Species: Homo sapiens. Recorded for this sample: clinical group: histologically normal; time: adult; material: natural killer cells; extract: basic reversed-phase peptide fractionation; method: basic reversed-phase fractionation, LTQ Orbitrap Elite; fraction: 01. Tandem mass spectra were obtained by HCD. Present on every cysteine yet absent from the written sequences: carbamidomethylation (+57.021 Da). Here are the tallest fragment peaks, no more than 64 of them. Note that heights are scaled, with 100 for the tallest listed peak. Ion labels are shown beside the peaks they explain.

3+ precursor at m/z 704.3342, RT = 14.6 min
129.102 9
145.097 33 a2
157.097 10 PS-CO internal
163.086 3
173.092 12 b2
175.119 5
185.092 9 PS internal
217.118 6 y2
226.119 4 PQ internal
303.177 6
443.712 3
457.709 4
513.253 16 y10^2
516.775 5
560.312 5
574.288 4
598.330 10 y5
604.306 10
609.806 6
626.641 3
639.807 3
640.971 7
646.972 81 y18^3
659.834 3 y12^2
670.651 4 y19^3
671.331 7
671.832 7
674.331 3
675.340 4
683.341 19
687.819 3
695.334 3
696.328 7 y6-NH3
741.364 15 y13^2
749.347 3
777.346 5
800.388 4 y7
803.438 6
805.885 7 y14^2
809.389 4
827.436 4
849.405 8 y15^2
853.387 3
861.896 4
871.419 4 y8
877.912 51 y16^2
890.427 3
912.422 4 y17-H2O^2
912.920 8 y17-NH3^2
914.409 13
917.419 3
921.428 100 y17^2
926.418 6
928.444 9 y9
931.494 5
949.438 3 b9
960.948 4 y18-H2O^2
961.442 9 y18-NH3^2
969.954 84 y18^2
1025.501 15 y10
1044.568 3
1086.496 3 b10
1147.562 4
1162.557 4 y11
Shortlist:
1. TAPSGSEYRHPGASDRPQPT - confident
Chemical formula: C88H135N29O32
Cleavages seen: 15 of 19
Source protein: Pleiotropic regulator 1 (PLRG1, O43660)
Residues: 141-160
Organism: Homo sapiens
Neutral mass: 2109.981 Da
Order not shown by the fragments: S14-D15, R16-Q18, P19-T20